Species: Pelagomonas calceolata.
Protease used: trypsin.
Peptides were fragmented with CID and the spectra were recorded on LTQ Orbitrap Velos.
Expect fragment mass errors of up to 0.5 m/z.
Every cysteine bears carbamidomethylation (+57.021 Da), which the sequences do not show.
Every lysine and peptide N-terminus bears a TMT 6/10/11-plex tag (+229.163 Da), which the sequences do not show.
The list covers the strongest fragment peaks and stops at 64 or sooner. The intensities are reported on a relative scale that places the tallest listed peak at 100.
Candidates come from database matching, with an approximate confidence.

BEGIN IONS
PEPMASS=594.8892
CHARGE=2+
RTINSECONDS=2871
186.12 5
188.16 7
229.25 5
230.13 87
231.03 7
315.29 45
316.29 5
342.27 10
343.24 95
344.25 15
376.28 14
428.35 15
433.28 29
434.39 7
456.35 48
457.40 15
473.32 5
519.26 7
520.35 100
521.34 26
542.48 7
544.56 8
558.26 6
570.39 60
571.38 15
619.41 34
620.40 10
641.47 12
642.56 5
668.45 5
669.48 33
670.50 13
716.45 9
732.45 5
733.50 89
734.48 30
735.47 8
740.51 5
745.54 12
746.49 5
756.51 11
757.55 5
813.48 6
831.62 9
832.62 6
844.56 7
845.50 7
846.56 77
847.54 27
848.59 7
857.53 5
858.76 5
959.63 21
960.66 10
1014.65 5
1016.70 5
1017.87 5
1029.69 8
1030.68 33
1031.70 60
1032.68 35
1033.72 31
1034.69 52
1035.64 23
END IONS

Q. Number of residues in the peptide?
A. 7 residues long.

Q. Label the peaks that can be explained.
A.
376.28,y1
433.28,y2
520.35,y3
619.41,y4
733.50,y5
846.56,y6
343.24,b1
456.35,b2
570.39,b3
669.48,b4
756.51,b5
813.48,b6
716.45,y5-NH3
315.29,a1
428.35,a2
542.48,a3
641.47,a4
434.39,y2 iso1
457.40,b2 iso1
521.34,y3 iso1
571.38,b3 iso1
620.40,y4 iso1
670.50,b4 iso1
734.48,y5 iso1
757.55,b5 iso1
847.54,y6 iso1

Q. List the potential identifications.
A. LINVSGK, high

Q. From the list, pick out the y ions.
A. y1, y2, y3, y4, y5 and y6.